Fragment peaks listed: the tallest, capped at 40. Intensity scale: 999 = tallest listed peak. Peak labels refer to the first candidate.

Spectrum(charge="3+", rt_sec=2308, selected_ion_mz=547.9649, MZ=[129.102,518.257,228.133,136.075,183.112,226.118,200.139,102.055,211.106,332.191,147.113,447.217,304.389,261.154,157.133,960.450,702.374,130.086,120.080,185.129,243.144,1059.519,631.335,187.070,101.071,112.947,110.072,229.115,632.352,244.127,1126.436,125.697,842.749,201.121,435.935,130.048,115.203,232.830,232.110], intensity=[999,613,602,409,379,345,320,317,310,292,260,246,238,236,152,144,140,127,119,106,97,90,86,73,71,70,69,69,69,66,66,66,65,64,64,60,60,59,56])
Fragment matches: 147.11 y1 | 261.15 y2 | 332.19 y3 | 447.22 y4 | 518.26 y5 | 631.34 y6 | 702.37 y7 | 960.45 y9 | 1059.52 y10 | 228.13 b2 | 129.10 y1-H2O | 130.09 y1-NH3 | 243.14 y2-H2O | 244.13 y2-NH3 | 211.11 b2-NH3 | 200.14 a2 | 157.13 int AL-CO | 185.13 int AL | 187.07 int AD | 201.12 int VE-CO | 229.12 int VE | 102.06 Imm-E
Candidate: LNLNKVEEALADANK (very strong, 99%)
Modified residues: none; Elemental formula: C70H120N20O25; Monoisotopic mass: 1640.8733 Da; Mass error: -0.3 ppm; Explained intensity: 70%; Cleavages seen: 10 of 14; Precursor neutral mass: 1640.873 Da

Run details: organism=Prorocentrum donghaiense. Digestion was done with trypsin. Mass spectrometer: Q Exactive HF. Fragmentation method: HCD.